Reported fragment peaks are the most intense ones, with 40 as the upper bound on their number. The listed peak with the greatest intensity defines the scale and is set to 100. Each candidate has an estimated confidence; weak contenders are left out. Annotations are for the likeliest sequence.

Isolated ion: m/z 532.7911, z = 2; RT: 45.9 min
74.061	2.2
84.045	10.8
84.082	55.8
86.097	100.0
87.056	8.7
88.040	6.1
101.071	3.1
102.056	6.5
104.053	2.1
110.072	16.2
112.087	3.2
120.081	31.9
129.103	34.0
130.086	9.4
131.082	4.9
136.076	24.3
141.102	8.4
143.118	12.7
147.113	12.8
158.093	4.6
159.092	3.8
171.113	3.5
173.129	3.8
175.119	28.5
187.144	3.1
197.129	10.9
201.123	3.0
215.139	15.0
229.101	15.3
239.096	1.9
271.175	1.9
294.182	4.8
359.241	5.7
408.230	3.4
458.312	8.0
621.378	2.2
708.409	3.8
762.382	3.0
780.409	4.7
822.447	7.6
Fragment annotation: {"86.097": "Imm-L/I", "175.119": "y1", "136.076": "Imm-Y", "215.139": "a2", "143.118": "int. VA-28", "84.045": "Imm-E-18", "87.056": "Imm-N", "458.312": "y4", "822.447": "y7", "102.056": "a1", "359.241": "y3", "158.093": "y1-17", "708.409": "y6", "171.113": "int. VA", "112.087": "Imm-R-17", "621.378": "y5", "271.175": "y2-17"}
Hits: {"ELNSYVALR": "99%"}
Modifications: none
Intensity explained: 50%
Bonds covered: 6 of 8

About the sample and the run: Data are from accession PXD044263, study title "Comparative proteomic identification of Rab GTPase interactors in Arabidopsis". This sample is of Arabidopsis thaliana origin. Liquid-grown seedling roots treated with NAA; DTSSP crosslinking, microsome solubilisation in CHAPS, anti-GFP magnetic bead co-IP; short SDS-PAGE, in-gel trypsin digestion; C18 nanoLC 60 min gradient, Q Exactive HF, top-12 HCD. Recorded for this sample: strain: Col-0; material: roots; treatment: naphthyl acetic acid; dose: 5 µM; time: 3 days after treatment (17 days growth); medium: 0.3x Murashige and Skoog, 1% sucrose, liquid; extract: anti-GFP co-immunoprecipitation of crosslinked microsomes. The proteins underwent trypsin digestion.